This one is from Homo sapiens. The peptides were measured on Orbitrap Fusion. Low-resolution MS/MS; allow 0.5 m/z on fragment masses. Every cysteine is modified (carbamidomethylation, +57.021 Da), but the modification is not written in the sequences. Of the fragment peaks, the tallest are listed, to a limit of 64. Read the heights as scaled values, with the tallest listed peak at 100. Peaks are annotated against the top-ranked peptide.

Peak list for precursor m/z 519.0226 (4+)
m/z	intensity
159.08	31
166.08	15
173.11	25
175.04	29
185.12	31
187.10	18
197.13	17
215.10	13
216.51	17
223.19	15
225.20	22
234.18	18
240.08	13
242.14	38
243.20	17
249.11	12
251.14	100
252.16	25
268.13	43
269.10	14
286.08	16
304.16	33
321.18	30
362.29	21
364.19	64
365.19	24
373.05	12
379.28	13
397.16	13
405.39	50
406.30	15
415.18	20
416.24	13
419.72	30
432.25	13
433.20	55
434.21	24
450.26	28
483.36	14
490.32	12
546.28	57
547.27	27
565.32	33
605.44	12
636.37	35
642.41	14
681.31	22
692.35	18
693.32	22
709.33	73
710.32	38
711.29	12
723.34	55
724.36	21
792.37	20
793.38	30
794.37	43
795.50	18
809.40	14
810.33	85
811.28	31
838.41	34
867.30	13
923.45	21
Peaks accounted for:
ion	m/z
y7	810.33
y6	723.34
b2	242.14
y5	636.37
y4	565.32
y7 M+1	811.28
y1	185.12
y2	321.18
y3	450.26
y6 M+1	724.36
y8	923.45
y6^2+	362.29
y7-18	792.37
b4	483.36
y3-18 or b7^2+	432.25
Likeliest peptide: LQQLK[Label:13C(6)15N(2)]DETGELSSADEK[Label:13C(6)15N(2)]R[Label:13C(6)15N(4)] (prob. 99%)
Modified residues: a heavy SILAC label on K5, a heavy SILAC label on K17 and a heavy SILAC label on R18
Chemical formula: C66[13C]18H143N17[15N]8O34
Calculated mass: 2072.0596 Da
Bond coverage: 10 of 17
Protein: Regulator of nonsense transcripts 1 (UPF1, Q92900)